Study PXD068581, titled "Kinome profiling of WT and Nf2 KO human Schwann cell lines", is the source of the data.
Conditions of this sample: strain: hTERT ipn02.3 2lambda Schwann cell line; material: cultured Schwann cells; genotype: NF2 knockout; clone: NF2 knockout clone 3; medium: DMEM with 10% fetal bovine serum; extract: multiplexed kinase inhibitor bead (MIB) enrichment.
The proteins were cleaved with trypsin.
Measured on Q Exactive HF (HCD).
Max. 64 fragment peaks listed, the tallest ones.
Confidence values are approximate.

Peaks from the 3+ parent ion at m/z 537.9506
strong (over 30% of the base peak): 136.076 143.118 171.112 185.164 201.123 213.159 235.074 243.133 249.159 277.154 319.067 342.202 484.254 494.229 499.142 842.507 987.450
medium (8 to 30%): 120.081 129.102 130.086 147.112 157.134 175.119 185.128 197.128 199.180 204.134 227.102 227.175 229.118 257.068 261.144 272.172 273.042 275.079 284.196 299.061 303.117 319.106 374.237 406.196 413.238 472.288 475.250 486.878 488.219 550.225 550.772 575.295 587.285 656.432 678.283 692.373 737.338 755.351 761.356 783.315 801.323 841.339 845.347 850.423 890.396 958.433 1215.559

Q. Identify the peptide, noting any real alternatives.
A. {"VAILDLPEGEHQYK": "firm, 99%"}

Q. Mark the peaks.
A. {"129.10": "y1-H2O+", "130.09": "y1-NH3+", "136.08": "Imm-Y", "143.12": "a2+", "147.11": "y1+", "171.11": "b2+", "284.20": "b3+", "342.20": "internal-ILD", "413.24": "internal-AILD", "494.23": "y8++", "550.23": "internal-PEGEH", "550.77": "y9++", "575.30": "y4+", "678.28": "internal-PEGEHQ", "761.36": "y6+", "890.40": "y7+", "987.45": "y8+", "1215.56": "y10+"}

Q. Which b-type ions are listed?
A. b2 and b3.

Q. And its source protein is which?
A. 5'-AMP-activated protein kinase subunit beta-1 (PRKAB1, Q9Y478), residues 113 to 126 (other genes whose proteins hold it: 1).

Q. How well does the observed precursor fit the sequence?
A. Theoretical m/z 537.9508; mass error -0.3 ppm.

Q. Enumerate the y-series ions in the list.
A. y1, y4, y6, y7, y8, y9 and y10.